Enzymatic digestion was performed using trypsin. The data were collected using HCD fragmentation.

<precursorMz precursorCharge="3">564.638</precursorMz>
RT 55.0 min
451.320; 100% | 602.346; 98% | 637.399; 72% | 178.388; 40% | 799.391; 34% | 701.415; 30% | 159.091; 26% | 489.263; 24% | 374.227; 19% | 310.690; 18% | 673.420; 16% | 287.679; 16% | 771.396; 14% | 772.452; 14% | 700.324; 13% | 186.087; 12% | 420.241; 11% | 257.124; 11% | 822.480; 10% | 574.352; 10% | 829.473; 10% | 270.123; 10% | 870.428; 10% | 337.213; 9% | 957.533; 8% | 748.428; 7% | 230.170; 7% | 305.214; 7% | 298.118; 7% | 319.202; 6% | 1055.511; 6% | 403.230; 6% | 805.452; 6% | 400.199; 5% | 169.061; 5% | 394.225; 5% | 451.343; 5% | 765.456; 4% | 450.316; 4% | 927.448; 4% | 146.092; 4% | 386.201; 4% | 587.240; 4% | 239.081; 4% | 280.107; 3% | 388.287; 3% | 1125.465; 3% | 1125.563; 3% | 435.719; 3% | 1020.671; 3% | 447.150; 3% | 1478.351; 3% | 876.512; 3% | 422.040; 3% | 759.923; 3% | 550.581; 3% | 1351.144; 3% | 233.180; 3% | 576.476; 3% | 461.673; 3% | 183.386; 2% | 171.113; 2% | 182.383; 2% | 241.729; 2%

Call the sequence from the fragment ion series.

Neutral mass 1690.892 Da (precursor m/z 564.638, 3+).

y ladder from the C-terminus, baseline water + proton = 19.018:
y1 451.320: +432.302 = K(+304.21)
y2 637.399: +186.079 = W
y3 765.456: +128.057 = Q
y4 822.480: +57.024 = G
Whole peptide (MH+) minus the last y ion: 869.42 = residues left unassigned

Series: b; read from: N-terminus; start: a proton (1.007):
b1 420.241: +419.234 = D with the terminal +304.21
b2 587.240: +166.999 = S(+79.97)
b3 700.324: +113.084 = L/I
b4 799.391: +99.067 = V
b5 870.428: +71.037 = A
b6 927.448: +57.020 = G
b7 1055.511: +128.063 = Q
How far from the last b ion to MH+ minus water? 618.38 = maybe K(+304.21) + W; order not shown

Record: peptide [+304.2071]-DS[+79.9663]LVAGQWK[+304.2071], matched; mass 1690.894 Da, calculated. The steps do not tell L from I, so the letters chosen there are not shown by the ladders.

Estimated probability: 99%
Peak annotations:
imm(W) 159.091
int(VA) 171.113
int(GQ) 186.087
int(AGQ) 257.124
intact tag 305.214
y2-NH3++ 310.690
y2++ 319.202
y4-NH3++ 403.230
b1 420.241
y1 451.320
b2-H3PO4 489.263
b2 587.240
b3-H3PO4 602.346
y2 637.399
b3 700.324
b4-H3PO4 701.415
y3-NH3 748.428
y3 765.456
a4 771.396
b5-H3PO4 772.452
b4 799.391
y4-NH3 805.452
y4 822.480
b6-H3PO4 829.473
b5 870.428
b6 927.448
b7-H3PO4 957.533
b7 1055.511